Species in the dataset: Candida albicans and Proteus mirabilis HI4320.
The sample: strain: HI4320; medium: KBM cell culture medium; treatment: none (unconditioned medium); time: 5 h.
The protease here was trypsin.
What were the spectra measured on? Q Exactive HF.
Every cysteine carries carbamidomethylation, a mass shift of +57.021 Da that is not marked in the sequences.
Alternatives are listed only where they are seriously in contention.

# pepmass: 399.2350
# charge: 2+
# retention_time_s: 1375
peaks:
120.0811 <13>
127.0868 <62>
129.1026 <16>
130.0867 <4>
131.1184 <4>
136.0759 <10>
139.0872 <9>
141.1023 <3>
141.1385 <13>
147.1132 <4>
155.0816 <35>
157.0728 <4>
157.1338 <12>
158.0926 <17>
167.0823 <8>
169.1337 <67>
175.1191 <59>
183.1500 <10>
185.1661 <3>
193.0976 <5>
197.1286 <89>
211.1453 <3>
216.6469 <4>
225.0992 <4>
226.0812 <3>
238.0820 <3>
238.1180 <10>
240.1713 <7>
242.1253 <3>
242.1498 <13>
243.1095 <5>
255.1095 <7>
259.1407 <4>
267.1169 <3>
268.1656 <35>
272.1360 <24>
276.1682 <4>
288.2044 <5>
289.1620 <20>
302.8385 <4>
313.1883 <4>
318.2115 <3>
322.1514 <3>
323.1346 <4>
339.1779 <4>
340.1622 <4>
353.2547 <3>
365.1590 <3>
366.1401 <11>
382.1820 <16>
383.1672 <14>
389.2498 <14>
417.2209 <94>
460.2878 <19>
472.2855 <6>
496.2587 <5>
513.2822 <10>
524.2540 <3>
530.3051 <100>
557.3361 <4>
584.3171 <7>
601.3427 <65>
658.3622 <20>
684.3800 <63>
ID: LPGLNQR
Certainty: 80%
Neutral mass: 796.455 Da
Annotation:
158.0926  y1-NH3+
175.1191  y1+
183.1500  a2+
211.1453  b2+
240.1713  a3+
268.1656  b3+
417.2209  y3+
513.2822  y4-NH3+
530.3051  y4+
684.3800  y6+